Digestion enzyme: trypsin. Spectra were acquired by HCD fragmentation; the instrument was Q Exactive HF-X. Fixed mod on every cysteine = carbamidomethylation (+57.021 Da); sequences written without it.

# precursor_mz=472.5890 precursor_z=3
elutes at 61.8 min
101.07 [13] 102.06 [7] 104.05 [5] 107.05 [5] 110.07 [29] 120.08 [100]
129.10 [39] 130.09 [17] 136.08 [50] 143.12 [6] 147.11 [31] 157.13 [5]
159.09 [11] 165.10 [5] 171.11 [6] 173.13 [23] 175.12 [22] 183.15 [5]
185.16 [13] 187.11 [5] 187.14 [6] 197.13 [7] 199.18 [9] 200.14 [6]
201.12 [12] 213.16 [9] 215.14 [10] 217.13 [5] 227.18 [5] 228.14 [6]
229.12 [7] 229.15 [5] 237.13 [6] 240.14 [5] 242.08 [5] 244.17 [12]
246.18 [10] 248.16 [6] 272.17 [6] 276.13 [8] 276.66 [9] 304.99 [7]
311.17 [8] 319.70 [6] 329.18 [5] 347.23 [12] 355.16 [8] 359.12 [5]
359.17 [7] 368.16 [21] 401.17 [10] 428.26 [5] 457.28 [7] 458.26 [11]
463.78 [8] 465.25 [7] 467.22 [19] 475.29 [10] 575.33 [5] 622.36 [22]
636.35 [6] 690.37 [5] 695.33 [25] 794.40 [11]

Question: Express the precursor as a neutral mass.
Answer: 1414.745 Da = 3 × (m/z − 1.00728).

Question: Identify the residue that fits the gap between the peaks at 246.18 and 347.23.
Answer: Gap 101.05: threonine (T), residue mass 101.05.

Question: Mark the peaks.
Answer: 147.11 y1, 246.18 y2, 347.23 y3, 475.29 y4, 622.36 y5, 368.16 b3, 467.22 b4, 695.33 b6, 794.40 b7, 129.10 y1-H2O, 130.09 y1-NH3, 229.15 y2-NH3, 457.28 y4-H2O, 458.26 y4-NH3, 173.13 internal TV-CO, 185.16 internal VI-CO, 201.12 internal TV, 213.16 internal VI, 229.12 internal ID, 237.13 internal HV, 276.13 internal FQ, 311.17 internal QTV-H2O, 329.18 internal QTV, 101.07 imm. Q, 102.06 imm. E, 110.07 imm. H, 120.08 imm. F

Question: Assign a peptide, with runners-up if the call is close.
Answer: TEHVIDVFQTVK (99%)

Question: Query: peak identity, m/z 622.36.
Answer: Ion: y5. m/z: 622.36. Corresponds to the last 5 residues (FQTVK), charge 1+.

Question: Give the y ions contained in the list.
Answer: y1, y2, y3, y4 and y5.

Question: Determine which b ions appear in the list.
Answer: b3, b4, b6 and b7.